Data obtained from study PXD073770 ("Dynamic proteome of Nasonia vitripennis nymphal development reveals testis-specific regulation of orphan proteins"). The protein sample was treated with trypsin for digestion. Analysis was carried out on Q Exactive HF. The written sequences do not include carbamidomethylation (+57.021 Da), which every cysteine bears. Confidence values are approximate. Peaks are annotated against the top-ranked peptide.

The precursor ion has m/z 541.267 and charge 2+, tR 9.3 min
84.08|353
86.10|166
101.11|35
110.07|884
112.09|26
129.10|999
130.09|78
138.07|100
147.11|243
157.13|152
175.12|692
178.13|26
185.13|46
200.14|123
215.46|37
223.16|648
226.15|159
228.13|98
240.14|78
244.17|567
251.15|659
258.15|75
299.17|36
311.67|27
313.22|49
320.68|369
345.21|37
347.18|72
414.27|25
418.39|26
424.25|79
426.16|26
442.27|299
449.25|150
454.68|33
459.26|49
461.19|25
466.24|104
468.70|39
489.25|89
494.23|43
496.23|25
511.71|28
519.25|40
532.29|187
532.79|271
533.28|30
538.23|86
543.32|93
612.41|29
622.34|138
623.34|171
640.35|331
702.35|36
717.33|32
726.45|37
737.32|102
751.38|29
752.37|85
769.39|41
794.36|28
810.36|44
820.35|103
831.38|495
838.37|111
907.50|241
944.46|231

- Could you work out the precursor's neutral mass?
  Neutral mass = 2 × (m/z − 1.00728) = 1080.519 Da.

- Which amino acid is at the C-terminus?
  K, lysine.

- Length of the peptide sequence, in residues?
  9 residues in total.

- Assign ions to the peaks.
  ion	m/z
y1	147.11
y2	244.17
y3	345.21
y4	459.26
y6	717.33
y7	831.38
y8	944.46
b2	251.15
b4	494.23
b6	737.32
b7	838.37
y1-H2O	129.10
y1-NH3	130.09
y2-H2O	226.15
b3-H2O	347.18
b7-H2O	820.35
a2	223.16
a4	466.24
int LN-CO	200.14
int LN	228.13
imm. K-NH3	84.08
imm. L/I	86.10
imm. K	101.11
imm. H	110.07

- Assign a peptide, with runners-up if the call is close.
  HLNEENTPK (prob. 0.99)